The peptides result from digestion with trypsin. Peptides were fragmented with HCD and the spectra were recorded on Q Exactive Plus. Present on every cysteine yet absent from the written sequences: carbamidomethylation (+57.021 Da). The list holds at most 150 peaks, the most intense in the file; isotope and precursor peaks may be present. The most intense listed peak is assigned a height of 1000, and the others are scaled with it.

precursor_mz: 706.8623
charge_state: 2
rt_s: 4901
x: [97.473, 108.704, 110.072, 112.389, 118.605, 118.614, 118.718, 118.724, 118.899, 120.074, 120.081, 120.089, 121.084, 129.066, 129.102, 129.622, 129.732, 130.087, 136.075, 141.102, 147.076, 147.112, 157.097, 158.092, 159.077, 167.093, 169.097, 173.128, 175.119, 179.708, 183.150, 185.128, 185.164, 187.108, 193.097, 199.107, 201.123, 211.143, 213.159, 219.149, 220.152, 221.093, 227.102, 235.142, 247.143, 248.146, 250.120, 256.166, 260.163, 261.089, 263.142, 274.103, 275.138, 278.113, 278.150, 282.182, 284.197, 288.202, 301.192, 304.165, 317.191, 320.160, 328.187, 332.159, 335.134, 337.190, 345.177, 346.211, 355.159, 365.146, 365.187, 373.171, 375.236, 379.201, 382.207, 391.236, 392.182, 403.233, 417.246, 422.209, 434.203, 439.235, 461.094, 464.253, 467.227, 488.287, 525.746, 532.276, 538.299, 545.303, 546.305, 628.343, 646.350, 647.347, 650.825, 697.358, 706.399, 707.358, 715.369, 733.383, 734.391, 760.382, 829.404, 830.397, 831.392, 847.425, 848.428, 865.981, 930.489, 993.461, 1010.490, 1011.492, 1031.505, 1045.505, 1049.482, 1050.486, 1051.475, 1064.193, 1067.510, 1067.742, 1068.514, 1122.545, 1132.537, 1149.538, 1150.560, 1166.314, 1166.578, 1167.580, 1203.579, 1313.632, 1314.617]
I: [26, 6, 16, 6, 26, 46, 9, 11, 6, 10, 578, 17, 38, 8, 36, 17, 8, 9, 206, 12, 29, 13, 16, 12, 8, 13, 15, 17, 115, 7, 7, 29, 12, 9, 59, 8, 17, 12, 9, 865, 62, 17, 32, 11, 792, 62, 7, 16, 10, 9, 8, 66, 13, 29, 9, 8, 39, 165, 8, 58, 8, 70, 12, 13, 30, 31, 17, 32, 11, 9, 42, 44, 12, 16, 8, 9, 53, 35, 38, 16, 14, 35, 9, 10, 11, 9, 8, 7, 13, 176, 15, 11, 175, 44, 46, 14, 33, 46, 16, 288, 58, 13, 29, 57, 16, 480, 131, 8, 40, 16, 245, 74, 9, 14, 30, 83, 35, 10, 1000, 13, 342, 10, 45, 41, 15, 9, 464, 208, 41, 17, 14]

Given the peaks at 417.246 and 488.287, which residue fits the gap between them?
With a residue mass of 71.037, alanine (A) matches the gap of 71.041.

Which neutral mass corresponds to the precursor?
From (m/z − 1.00728) × 2 we get 1411.710 Da.

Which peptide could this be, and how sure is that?
VFVGYNSTGAELR (high, 99%)

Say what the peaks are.
120.081: F immonium
121.084: F immonium isotope
129.066: int(GA)
129.102: int(VG-CO)
136.075: Y immonium
157.097: int(VG)
158.092: y1-NH3
159.077: int(TG)
175.119: y1
193.097: int(GY-CO)
219.149: a2
220.152: a2 isotope
221.093: int(GY)
247.143: b2
248.146: b2 isotope
250.120: int(YN-CO)
278.113: int(YN)
288.202: y2
304.165: int(FVG)
320.160: int(VGY)
335.134: int(GYN)
346.211: b3
365.146: int(YNS)
375.236: a4
403.233: b4
417.246: y3
434.203: int(VGYN)
467.227: int(FVGY)
488.287: y4
525.746: y10-NH3++
545.303: y5
546.305: y5 isotope
628.343: y6-H2O
646.350: y6
715.369: y7-H2O
733.383: y7
734.391: y7 isotope
830.397: y8-NH3
847.425: y8
848.428: y8 isotope
993.461: y9-NH3
1010.490: y9
1011.492: y9 isotope
1050.486: y10-NH3
1067.510: y10
1068.514: y10 isotope
1166.578: y11
1167.580: y11 isotope

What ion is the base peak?
For m/z 1067.510, the assignment is y10: the last 10 residues (GYNSTGAELR), charge 1+.